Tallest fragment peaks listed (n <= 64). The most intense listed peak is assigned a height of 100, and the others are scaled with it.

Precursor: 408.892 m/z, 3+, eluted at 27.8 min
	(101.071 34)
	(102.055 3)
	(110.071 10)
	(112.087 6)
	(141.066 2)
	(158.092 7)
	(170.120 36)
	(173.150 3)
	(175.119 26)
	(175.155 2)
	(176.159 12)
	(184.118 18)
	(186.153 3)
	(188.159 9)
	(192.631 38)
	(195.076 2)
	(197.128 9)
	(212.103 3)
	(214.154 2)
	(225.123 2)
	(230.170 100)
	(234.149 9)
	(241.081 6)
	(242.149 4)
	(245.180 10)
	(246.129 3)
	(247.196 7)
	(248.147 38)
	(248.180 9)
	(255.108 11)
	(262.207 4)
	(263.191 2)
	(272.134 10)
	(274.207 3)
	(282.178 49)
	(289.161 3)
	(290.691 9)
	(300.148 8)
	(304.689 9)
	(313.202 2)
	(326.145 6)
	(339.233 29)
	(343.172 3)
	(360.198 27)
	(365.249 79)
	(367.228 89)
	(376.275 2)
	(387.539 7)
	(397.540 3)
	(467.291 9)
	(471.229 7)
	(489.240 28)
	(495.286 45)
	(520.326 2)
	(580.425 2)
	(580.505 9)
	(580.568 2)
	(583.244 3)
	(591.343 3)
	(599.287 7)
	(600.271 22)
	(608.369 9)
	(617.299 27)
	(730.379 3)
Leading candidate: [TMT6plex]-HQLQEANR
Estimated confidence: 99%
Mods: a TMT 6/10/11-plex tag on the N-terminus
Molecular formula: C48[13C]4H86N17[15N]O16
Monoisotopic mass: 1223.6574 Da
Bond coverage: 7 of 7
Protein: Clustered mitochondria protein homolog (Cluh, Q5SW19)
Taxon: Mus musculus
Precursor neutral mass: 1223.654 Da
Labelled peaks: {"230.170": "intact tag", "367.228": "b1", "495.286": "b2", "248.147": "b2++", "101.071": "imm Q", "339.233": "a1", "489.240": "y4", "617.299": "y5", "360.198": "y3", "175.119": "y1", "600.271": "y5-NH3", "184.118": "b1++", "110.071": "imm H", "272.134": "y2-NH3", "467.291": "a2", "608.369": "b3", "304.689": "b3++", "300.148": "y5-H2O++", "471.229": "y4-H2O", "599.287": "y5-H2O", "158.092": "y1-NH3", "112.087": "imm R-NH3", "242.149": "QL internal", "289.161": "y2", "730.379": "y6", "343.172": "y3-NH3", "102.055": "imm E", "591.343": "b3-NH3", "214.154": "QL-CO internal"}

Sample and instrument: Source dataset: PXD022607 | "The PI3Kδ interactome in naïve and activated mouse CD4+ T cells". Taxonomy: Mus musculus. Recorded for this sample: material: CD4+ T cell blasts; extract: streptavidin affinity purification; mixed: p110δ-AviTag vs control pull-down, unstimulated vs TCR-stimulated. Digested with trypsin. The measurements used Q Exactive Plus as the mass spectrometer and HCD for fragmentation.